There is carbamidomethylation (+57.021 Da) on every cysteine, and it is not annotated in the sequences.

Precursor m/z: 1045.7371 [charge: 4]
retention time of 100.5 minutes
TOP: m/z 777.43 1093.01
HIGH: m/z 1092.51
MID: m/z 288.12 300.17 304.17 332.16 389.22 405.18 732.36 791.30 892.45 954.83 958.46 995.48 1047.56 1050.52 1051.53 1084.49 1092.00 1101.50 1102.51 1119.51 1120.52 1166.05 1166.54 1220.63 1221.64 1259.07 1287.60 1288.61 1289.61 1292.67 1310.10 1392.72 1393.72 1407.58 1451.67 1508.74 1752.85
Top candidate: WLGPYSENATPAYLTGEFPGDYGWDTAGLSADPETFKR (confidence 0.60)
Measured neutral mass: 4178.919 Da
Identified fragments: {"288.12": "int TGE", "300.17": "b2+", "332.16": "int PAY", "389.22": "y6++", "405.18": "int GPYS", "777.43": "y6+", "892.45": "y7+", "1050.52": "y9+", "1092.00": "y20++", "1101.50": "b10-H2O+", "1119.51": "b10+", "1120.52": "b10+ isotope", "1220.63": "y11+", "1221.64": "y11+ isotope", "1287.60": "b12+", "1392.72": "y13+", "1393.72": "y13+ isotope"}

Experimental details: Species sampled: Chlamydomonas reinhardtii. The protease used was trypsin. Which instrument? Orbitrap Exploris 480.